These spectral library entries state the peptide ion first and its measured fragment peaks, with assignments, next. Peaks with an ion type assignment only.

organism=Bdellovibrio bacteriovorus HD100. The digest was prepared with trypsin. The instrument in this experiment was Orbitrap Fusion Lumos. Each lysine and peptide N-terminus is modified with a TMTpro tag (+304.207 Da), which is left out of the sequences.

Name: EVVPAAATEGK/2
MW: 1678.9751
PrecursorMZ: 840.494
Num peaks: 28
305.214 121 cleaved tag
311.169 30 PAAA internal
406.262 66 a1
434.255 525 b1
451.318 295 y1
505.330 112 a2
508.339 250 y2
524.801 29 y8^2
525.305 33 y8^2 iso1
533.324 780 b2
604.399 120 a3
619.379 112 y3-18
632.392 899 b3
637.383 109 y3
738.430 153 y4
800.483 92 b5
809.465 160 y5
831.490 89 prec-18^2
871.519 77 b6
880.510 113 y6
942.558 61 b7
951.544 68 y7
1030.584 68 y8-18
1043.605 62 b8
1048.592 999 y8
1147.663 89 y9
1172.650 116 b9
1246.730 93 y10
Confidence: confident

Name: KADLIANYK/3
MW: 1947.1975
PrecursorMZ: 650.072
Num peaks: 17
305.214 295 cleaved tag
369.260 70 b1^2
451.319 882 y1
462.293 999 b3^2
518.836 532 b4^2
575.377 467 b5^2
610.896 264 b6^2
614.382 236 y2
667.916 226 b7^2
728.426 258 y3
749.450 99 b8^2
799.461 450 y4
912.545 126 y5
923.584 150 b3
1036.668 84 b4
1211.695 90 y8
1334.827 61 b7
Confidence: confident

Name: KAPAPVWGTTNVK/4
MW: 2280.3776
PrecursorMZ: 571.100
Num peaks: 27
159.092 191 imm W
214.119 14 NV internal
216.098 38 TN internal
244.109 16 WG internal
305.214 80 cleaved tag
369.263 34 b1^2
404.780 203 b2^2
451.320 694 y1
488.825 999 b4^2
537.353 81 b5^2
550.388 192 y2
586.886 989 b6^2
647.405 64 y3-17
664.430 153 y3
679.925 92 b7^2
708.436 167 b8^2
749.953 42 b9-18^2
758.958 33 b9^2
765.479 46 y4
800.477 17 b10-18^2
800.978 28 b10-17^2
808.552 44 b2
866.518 20 y5
905.529 16 y6-18
906.525 25 y6-17
923.551 15 y6
976.648 26 b4
Confidence: confident

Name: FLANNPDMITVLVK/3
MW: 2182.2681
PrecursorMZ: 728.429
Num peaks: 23
213.086 273 PD internal
229.094 47 NN internal
305.215 87 cleaved tag
314.207 42 ITV internal
327.131 48 NPD internal
344.128 117 PDM internal
441.173 54 NNPD internal
451.319 964 y1
452.283 180 b1
458.172 47 NPDM internal
550.387 782 y2
565.367 261 b2
636.403 267 b3
663.471 660 y3
750.446 465 b4
762.541 158 y4
847.466 106 b5-17
863.589 225 y5
864.488 999 b5
976.668 49 y6
1059.550 57 b7-17
1076.565 324 b7
1207.604 148 b8
Confidence: confident